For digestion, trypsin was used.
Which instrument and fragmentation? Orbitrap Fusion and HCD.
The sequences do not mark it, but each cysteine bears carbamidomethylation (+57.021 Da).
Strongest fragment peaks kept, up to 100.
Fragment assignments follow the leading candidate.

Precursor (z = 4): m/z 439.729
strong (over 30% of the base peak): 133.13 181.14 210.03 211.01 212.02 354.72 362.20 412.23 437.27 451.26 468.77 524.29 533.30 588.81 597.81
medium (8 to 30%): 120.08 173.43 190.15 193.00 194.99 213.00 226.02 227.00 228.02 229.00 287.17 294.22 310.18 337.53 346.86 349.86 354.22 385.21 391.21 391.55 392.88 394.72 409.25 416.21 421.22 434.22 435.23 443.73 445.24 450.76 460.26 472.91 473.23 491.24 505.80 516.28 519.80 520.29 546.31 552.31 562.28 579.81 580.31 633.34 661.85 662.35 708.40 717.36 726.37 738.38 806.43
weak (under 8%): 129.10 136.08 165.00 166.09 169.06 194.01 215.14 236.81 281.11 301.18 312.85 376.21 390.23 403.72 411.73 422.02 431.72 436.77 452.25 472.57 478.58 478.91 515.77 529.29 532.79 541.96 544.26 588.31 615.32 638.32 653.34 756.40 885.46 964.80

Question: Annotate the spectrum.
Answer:
- y1 +R[Label:13C(6)], 181.14
- y2 +E, 310.18
- y3 +V, 409.25
- y4 +H, 546.31
- y5^2 +R[Label:13C(6)], 354.72
- y5^3, 236.81
- y6^2 +D, 412.23
- y7^2 +I, 468.77
- y7^3, 312.85
- y8^2 +E, 533.30
- y9^2 +E, 597.81
- y11^2 +GA, 661.85
- y12^2 +E, 726.37
- b4, 434.22
- b5 +G, 491.24
- b6 +A, 562.28
- y6-NH3, 806.43
- y7-NH3^2, 460.26
- y8-H2O^2, 524.29
- y9-H2O^2, 588.81
- y11-NH3^2, 653.34
- y12-H2O^2, 717.36
- b3-H2O, 287.17
- b4-H2O, 416.21
- b5-H2O, 473.23
- b6-H2O, 544.26
- internal-GK[Label:2H(4)], 190.15
- internal-GK[Label:2H(4)]EG, 376.21
- internal-K[Label:2H(4)]EGA, 390.23
- y11^2 isotope, 662.35

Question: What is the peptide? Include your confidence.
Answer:
1) DGK[Label:2H(4)]EGAEEIDR[Label:13C(6)]HVER[Label:13C(6)], probability 0.99